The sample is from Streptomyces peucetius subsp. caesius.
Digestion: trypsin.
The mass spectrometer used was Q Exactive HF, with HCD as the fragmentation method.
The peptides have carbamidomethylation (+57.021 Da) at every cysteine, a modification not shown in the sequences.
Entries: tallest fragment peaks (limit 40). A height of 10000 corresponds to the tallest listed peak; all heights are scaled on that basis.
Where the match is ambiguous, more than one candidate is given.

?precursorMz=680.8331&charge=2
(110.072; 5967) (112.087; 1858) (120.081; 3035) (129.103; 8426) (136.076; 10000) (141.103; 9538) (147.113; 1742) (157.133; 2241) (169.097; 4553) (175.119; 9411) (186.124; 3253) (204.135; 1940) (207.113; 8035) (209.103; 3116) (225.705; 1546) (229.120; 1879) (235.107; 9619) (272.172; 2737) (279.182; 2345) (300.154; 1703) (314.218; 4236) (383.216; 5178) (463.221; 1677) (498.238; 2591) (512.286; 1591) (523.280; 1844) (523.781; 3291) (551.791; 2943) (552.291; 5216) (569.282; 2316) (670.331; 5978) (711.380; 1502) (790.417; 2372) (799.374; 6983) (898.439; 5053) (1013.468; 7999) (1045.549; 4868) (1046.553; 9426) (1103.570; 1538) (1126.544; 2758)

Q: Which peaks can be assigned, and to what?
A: y1 (175.119), y3 (383.216), y4 (498.238), y5 (569.282), y6 (670.331), y7 (799.374), y8 (898.439), y9 (1013.468), y10 (1126.544), b2 (235.107), b4 (463.221), a2 (207.113), int. AH (209.103), int. ID (229.120), int. AID (300.154), Imm-H (110.072), Imm-R-NH3 (112.087), Imm-Y (136.076)

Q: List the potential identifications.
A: YAIDVETADAHR
Estimated probability: 99%